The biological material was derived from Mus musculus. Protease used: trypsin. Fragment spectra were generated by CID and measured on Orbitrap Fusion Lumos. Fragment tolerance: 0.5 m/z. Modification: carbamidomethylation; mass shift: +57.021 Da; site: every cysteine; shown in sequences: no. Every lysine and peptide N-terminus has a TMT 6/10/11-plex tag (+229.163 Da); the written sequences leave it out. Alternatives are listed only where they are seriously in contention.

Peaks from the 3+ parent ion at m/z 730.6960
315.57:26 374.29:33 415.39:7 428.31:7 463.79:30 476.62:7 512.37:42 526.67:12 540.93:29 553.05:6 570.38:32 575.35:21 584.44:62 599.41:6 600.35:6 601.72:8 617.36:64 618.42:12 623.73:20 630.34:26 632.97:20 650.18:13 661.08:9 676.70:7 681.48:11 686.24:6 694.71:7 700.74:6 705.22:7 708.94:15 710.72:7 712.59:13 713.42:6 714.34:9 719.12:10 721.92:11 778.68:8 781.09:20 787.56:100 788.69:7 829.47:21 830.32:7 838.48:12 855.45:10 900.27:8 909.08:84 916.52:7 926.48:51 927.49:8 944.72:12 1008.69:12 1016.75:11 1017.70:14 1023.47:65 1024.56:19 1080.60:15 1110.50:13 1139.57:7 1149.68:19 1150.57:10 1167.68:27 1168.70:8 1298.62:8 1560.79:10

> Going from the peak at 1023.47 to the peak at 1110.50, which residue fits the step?
Spacing 87.03 -> serine (S), residue mass 87.03.

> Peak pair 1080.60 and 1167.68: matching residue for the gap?
Taking the difference yields 87.08, in agreement with serine (S), residue mass 87.03.

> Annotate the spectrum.
374.29 is y3 +AQR; 617.36 is y5 +QD; 829.47 is y7 +PD; 415.39 is y7++; 926.48 is y8 +P; 463.79 is y8++; 1023.47 is y9 +P; 512.37 is y9++; 1110.50 is y10 +S; 1560.79 is y15; 781.09 is y15++; 916.52 is y17++ +RD; 630.34 is b3 +ERD; 855.45 is b6 +PAG; 428.31 is b6++; 1080.60 is b8 +PQ; 540.93 is b8++; 1167.68 is b9 +S; 584.44 is b9++; 632.97 is b10++ +P; 681.48 is b11++ +P; 787.56 is b13++ +PD; 909.08 is b15++ +QD; 944.72 is b16++ +A; 1008.69 is b17++ +Q; 599.41 is y5-H2O; 600.35 is y5-NH3; 714.34 is y6-H2O; 1149.68 is b9-H2O; 575.35 is b9-H2O++; 778.68 is b13-H2O++; 838.48 is y16++ or b6-NH3; 618.42 is y5 isotope; 830.32 is y7 isotope; 927.49 is y8 isotope; 1024.56 is y9 isotope; 1150.57 is b9-H2O isotope; 1168.70 is b9 isotope

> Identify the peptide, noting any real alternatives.
ERDPAGPQSPPPDQDAQR - 0.99